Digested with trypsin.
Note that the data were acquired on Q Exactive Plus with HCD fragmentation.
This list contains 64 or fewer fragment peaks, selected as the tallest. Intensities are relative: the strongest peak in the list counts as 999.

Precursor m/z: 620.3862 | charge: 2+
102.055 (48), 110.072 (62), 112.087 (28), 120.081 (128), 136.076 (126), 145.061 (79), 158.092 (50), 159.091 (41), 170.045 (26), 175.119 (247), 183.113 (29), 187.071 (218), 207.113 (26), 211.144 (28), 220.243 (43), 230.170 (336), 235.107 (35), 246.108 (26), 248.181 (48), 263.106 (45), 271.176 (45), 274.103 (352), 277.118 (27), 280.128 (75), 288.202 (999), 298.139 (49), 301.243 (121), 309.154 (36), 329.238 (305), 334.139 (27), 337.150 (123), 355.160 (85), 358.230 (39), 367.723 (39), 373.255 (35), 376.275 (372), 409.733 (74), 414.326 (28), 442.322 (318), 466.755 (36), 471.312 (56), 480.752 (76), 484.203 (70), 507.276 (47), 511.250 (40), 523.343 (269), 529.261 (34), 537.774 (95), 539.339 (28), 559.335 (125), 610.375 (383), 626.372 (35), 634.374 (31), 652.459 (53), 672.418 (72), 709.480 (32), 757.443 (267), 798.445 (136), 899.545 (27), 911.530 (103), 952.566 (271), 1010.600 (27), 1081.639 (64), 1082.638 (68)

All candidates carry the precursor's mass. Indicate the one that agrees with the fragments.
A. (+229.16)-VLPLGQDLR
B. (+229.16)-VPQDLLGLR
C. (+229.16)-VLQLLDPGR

Option A.

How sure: 99%
Peak labels: 112.087 -> imm. R-NH3 | 158.092 -> y1-NH3 | 175.119 -> y1 | 230.170 -> cleaved tag | 271.176 -> y2-NH3 | 288.202 -> y2 | 301.243 -> a1 | 329.238 -> b1 | 414.326 -> a2 | 442.322 -> b2 | 511.250 -> PLGQD internal | 652.459 -> b4 | 709.480 -> b5 | 798.445 -> y7 | 911.530 -> y8 | 952.566 -> b7